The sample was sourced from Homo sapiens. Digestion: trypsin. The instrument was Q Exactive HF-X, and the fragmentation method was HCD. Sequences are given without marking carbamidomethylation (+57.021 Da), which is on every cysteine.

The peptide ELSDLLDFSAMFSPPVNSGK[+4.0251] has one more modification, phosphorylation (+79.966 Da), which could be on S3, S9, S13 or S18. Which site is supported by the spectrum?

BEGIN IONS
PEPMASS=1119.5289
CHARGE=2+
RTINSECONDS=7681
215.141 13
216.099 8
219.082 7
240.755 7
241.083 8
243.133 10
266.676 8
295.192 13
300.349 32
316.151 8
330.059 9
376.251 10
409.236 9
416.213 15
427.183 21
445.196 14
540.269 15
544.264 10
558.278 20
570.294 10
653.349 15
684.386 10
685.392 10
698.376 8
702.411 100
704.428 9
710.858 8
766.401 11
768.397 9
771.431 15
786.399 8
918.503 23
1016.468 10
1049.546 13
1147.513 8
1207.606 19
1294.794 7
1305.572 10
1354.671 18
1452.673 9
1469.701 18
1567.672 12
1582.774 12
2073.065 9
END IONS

The fragment evidence, y9 at 1016.468 and y10 at 1147.513, agrees with S13 but not with S9. y3 at 295.192, y4 at 409.236 and y7 at 702.411: consistent with S13, not with S18. The ions b4 at 445.196, b5 at 558.278 and y14 at 1567.672 fit S13 and not S3. The modified site is S13, giving ELSDLLDFSAMFS[+79.9663]PPVNSGK[+4.0251].

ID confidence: 0.90
Fragment ions: 215.141 -> a2; 243.133 -> b2; 295.192 -> y3; 316.151 -> internal LSD; 409.236 -> y4; 427.183 -> b4-H2O; 445.196 -> b4; 540.269 -> b5-H2O; 558.278 -> b5; 653.349 -> b6-H2O; 684.386 -> y7-H2O; 685.392 -> y7-NH3; 702.411 -> y7; 771.431 -> y8-H3PO4; 786.399 -> b7; 918.503 -> y9-H3PO4; 1016.468 -> y9; 1049.546 -> y10-H3PO4; 1147.513 -> y10; 1207.606 -> y12-H3PO4; 1305.572 -> y12; 1354.671 -> y13-H3PO4; 1452.673 -> y13; 1469.701 -> y14-H3PO4; 1567.672 -> y14; 1582.774 -> y15-H3PO4